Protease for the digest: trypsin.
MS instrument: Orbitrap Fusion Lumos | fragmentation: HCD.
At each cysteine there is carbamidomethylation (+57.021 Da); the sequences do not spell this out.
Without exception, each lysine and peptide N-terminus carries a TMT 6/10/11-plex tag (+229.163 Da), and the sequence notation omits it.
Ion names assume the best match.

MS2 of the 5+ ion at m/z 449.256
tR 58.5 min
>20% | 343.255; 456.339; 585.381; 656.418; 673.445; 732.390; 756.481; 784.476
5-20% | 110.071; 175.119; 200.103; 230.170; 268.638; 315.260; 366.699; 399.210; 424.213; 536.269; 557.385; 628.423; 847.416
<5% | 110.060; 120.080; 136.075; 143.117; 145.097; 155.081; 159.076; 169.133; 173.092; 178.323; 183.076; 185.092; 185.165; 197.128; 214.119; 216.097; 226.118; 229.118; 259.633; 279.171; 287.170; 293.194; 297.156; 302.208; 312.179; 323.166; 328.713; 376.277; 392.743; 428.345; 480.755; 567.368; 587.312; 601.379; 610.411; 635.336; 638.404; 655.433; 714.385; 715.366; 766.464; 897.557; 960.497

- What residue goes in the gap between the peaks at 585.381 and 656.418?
  The difference is 71.037, which corresponds to alanine (A), residue mass 71.037.

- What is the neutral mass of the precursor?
  2241.244 Da, i.e. (m/z − 1.00728) × 5.

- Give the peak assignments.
  110.071,H immonium
145.097,int. AT-28
155.081,int. AT-18
159.076,int. TG
169.133,int. PV-28
173.092,int. AT
175.119,y1
197.128,int. PV
200.103,int. AQ
214.119,int. GGV
216.097,int. TGG
229.118,int. ID
230.170,whole tag
259.633,y4-18^2+
268.638,y4^2+
312.179,y2
315.260,a1
343.255,b1
366.699,y6^2+
399.210,y3
424.213,y7^2+
428.345,a2
456.339,b2
480.755,y8^2+
536.269,y4
557.385,a3
567.368,b3-18
585.381,b3
587.312,y11^2+
628.423,a4
635.336,y5
638.404,b4-18
656.418,b4
714.385,y6-18
715.366,y6-17
732.390,y6
756.481,a5
766.464,b5-18
784.476,b5
847.416,y7
897.557,b6
960.497,y8

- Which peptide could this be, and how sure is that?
  LLEAQIATGGVIDPVHSHR - 99%

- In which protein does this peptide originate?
  Plectin (PLEC, Q15149), residues 2942 to 2960 (not unique: other genes encoding it, 1).

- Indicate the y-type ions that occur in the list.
  y1, y2, y3, y4, y5, y6, y7, y8 and y11.

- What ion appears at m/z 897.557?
  That's b6 at m/z 897.557, in other words the first 6 residues (LLEAQI), charge 1+.